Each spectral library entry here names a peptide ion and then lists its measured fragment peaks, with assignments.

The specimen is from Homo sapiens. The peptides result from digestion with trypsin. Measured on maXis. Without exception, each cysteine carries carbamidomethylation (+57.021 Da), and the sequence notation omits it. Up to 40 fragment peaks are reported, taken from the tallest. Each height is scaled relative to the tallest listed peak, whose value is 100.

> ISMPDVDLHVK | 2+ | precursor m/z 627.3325
367.18 3
377.21 3
383.24 6 y3
394.24 4
440.23 3
443.20 4 internal-MPDV
458.78 6
473.23 3
496.33 5 y4
500.27 4
503.78 4
512.33 3
527.28 9 y9²⁺
540.27 5 internal-PDVDL
547.23 3
567.28 6
570.80 5
571.05 5
572.27 3
578.25 3
586.32 3
607.28 5
611.34 4 y5
661.35 5
677.32 13
686.90 4
695.68 4
707.34 3
710.42 17 y6
748.39 7
759.36 4
776.40 6
825.45 6 y7
827.47 6
853.59 6
905.49 4 y8-NH3
920.44 3
922.50 100 y8
1054.53 3
1140.57 3 y10
Match confidence: near certain